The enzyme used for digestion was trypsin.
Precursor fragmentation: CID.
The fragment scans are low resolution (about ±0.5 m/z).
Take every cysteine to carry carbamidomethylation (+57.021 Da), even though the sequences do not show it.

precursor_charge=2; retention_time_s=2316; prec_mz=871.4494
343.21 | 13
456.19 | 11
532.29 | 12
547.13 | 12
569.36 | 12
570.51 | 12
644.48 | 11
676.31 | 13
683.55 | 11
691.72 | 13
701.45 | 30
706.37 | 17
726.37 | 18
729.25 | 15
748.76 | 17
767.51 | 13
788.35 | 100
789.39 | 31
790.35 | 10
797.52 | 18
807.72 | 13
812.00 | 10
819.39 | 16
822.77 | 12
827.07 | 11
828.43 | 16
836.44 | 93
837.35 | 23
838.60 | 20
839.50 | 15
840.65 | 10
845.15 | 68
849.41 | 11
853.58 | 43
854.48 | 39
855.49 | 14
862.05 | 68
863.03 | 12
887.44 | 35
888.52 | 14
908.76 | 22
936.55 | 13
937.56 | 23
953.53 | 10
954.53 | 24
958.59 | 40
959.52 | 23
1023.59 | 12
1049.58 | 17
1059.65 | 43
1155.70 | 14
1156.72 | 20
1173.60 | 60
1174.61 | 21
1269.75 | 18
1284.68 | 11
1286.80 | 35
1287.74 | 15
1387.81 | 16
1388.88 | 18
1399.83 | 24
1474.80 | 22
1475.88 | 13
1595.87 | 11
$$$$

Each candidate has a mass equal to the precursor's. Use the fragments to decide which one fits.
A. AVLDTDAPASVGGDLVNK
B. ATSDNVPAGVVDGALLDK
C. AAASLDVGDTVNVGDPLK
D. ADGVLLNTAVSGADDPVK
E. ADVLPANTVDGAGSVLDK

(D)

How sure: 0.99
Identified fragments:
* 644.48 = y6
* 701.45 = y7
* 788.35 = y8
* 887.44 = y9
* 958.59 = y10
* 1059.65 = y11
* 1173.60 = y12
* 1286.80 = y13
* 456.19 = b5
* 569.36 = b6
* 683.55 = b7
* 954.53 = b10
* 1284.68 = b14
* 1595.87 = b17
* 1155.70 = y12-H2O
* 1156.72 = y12-NH3
* 1269.75 = y13-NH3
* 767.51 = b8-NH3
* 936.55 = b10-H2O
* 937.56 = b10-NH3
* 1023.59 = b11-H2O
* 343.21 = b4 or y3
* 1399.83 = y14 or b15
* 862.05 = prec-H2O²⁺
* 789.39 = y8 isotope
* 888.52 = y9 isotope
* 959.52 = y10 isotope
* 1174.61 = y12 isotope
* 1287.74 = y13 isotope